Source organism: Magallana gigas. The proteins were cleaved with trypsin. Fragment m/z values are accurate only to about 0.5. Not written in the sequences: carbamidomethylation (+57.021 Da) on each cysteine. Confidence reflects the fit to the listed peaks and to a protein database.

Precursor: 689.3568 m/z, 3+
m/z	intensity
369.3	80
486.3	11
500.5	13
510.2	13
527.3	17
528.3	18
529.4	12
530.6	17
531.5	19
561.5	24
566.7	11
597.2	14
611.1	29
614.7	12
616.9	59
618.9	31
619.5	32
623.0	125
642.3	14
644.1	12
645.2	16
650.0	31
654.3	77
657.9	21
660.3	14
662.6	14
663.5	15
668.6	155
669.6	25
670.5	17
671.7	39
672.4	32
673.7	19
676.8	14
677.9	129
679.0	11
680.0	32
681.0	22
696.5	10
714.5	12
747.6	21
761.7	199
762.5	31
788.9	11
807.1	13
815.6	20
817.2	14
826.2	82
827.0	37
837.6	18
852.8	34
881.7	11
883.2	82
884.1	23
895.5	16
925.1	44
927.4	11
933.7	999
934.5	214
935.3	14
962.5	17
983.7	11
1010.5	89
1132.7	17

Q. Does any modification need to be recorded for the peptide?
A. No modifications to list.

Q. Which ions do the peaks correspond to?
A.
561.5  y9 2+
618.9  y10 2+
668.6  y11 2+
761.7  y12 2+
883.2  y14 2+
933.7  y15 2+
623.0  y15 3+
826.2  y13 2+ or b14 2+

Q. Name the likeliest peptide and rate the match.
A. TVTNEWVDAQTEYLIKR (confident, 99%)

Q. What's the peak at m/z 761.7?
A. At m/z 761.7 the ion is y12 2+, which denotes the last 12 residues (WVDAQTEYLIKR), charge 2+.

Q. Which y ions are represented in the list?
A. y9, y10, y11, y12, y14 and y15.

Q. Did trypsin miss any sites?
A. Missed sites: 1, after K16.

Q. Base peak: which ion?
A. At m/z 933.7: y15 2+, corresponding to the last 15 residues (TNEWVDAQTEYLIKR), charge 2+.